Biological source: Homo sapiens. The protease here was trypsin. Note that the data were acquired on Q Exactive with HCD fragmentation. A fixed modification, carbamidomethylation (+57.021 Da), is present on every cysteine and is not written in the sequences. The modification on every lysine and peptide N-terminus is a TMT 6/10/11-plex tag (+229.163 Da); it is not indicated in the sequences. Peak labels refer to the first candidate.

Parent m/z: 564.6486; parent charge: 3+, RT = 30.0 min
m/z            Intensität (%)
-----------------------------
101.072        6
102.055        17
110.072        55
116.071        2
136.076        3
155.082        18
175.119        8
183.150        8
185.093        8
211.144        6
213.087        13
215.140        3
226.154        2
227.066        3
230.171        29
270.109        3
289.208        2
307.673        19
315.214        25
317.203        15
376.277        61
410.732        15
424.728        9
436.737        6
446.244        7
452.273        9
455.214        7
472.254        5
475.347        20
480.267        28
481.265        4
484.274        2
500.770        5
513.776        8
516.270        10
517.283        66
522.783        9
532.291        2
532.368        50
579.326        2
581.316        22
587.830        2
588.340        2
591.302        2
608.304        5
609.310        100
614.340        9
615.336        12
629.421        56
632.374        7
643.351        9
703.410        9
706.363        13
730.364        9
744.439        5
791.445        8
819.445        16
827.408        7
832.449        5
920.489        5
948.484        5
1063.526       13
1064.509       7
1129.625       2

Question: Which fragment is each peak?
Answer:
376.277 y1+ +K
475.347 y2+ +V
532.368 y3+ +G
629.421 y4+ +P
315.214 y4++
317.203 b1+ +S
480.267 b2+ +Y
609.310 b3+ +E
706.363 b4+ +P
819.445 b5+ +L
948.484 b6+ +E
1063.526 b7+ +D
591.302 b3-H2O+
289.208 a1+
452.273 a2+
581.316 a3+
155.082 int. PG
183.150 int. PL-CO
185.093 int. DP-CO
211.144 int. PL
213.087 int. DP
270.109 int. DPG
455.214 int. PLED
102.055 imm. E
136.076 imm. Y
230.171 cleaved tag

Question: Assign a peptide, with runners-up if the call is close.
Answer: {"SYEPLEDPGVK": "99%"}